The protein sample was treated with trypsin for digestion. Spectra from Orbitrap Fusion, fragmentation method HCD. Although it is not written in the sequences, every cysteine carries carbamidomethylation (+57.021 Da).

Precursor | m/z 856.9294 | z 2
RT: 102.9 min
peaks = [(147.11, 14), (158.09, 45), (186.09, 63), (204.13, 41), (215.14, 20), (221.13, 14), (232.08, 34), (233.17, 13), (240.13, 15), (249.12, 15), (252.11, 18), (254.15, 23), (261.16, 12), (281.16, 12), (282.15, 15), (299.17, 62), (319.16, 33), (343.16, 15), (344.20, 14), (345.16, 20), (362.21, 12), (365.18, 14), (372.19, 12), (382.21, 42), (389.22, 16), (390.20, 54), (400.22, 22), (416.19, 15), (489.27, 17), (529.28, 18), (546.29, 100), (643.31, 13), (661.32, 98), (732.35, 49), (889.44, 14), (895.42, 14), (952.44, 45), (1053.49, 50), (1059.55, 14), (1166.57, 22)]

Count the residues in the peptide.
Number of residues: 17.

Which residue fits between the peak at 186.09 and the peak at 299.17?
The residue matching the gap of 113.08 is leucine or isoleucine (L/I), residue mass 113.08.

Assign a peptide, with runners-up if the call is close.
{"NALTFLTGYAN(deam)GVADGK": 0.99}

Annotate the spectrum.
147.11 [y1 +K] | 204.13 [y2 +G] | 319.16 [y3 +D] | 390.20 [y4 +A] | 489.27 [y5 +V] | 546.29 [y6 +G] | 661.32 [y7 +N(deam)] | 732.35 [y8 +A] | 895.42 [y9 +Y] | 952.44 [y10 +G] | 1053.49 [y11 +T] | 1166.57 [y12 +L] | 186.09 [b2 +NA] | 299.17 [b3 +L] | 400.22 [b4 +T] | 372.19 [y4-H2O] | 643.31 [y7-H2O] | 281.16 [b3-H2O] | 282.15 [b3-NH3] | 382.21 [b4-H2O] | 529.28 [b5-H2O] | 158.09 [a2] | 215.14 [int LT] | 221.13 [int TF-CO] | 233.17 [int FL-CO] | 249.12 [int TF] | 261.16 [int FL] | 343.16 [int AN(deam)GV] | 344.20 [int LTF-H2O] | 362.21 [int LTF]